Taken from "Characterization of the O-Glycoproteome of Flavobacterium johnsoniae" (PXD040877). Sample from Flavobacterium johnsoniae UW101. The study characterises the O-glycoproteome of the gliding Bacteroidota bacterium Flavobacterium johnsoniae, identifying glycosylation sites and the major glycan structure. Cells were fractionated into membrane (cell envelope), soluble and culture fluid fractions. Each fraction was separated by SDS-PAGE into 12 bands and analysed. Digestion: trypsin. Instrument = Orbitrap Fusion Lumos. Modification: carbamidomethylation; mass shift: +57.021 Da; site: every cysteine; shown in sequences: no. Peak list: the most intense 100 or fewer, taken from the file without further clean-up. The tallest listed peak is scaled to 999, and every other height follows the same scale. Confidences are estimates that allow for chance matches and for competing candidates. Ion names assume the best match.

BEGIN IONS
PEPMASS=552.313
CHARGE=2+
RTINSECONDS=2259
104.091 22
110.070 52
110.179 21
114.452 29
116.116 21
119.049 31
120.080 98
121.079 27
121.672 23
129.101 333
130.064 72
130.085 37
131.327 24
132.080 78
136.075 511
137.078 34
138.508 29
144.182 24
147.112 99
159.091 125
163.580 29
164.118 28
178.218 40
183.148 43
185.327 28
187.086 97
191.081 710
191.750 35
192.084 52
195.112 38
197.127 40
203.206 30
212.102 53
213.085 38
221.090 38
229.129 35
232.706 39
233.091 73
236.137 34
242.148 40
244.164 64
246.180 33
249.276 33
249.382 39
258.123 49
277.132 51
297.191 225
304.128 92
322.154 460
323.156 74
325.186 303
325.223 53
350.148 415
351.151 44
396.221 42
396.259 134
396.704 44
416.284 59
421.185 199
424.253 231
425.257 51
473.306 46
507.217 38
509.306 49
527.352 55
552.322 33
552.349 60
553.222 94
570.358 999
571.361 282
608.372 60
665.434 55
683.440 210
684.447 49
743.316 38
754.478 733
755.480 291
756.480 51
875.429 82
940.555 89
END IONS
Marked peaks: 147.112 = y1 +K | 246.180 = y2 +V | 416.284 = y4 +GL | 473.306 = y5 +G | 570.358 = y6 +P | 683.440 = y7 +L | 754.478 = y8 +A | 940.555 = y9 +W | 350.148 = b2 +YW | 421.185 = b3 +A | 129.101 = y1-H2O | 130.085 = y1-NH3 | 322.154 = a2 | 212.102 = internal PGG | 258.123 = internal WA | 325.186 = internal LPGG | 424.253 = internal PGGLV | 136.075 = immonium Y | 159.091 = immonium W | 137.078 = immonium Y M+1 | 323.156 = a2 M+1 | 351.151 = b2 M+1 | 425.257 = internal PGGLV M+1 | 571.361 = y6 M+1 | 684.447 = y7 M+1 | 755.480 = y8 M+1 | 756.480 = y8 M+2
Ranking:
1. YWALPGGLVK	firm
Backbone bonds with an ion: 8 of 9 | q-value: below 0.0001 | Source protein: NUDIX hydrolase (Fjoh_0756, A5FLY4) | Position in protein: 38-47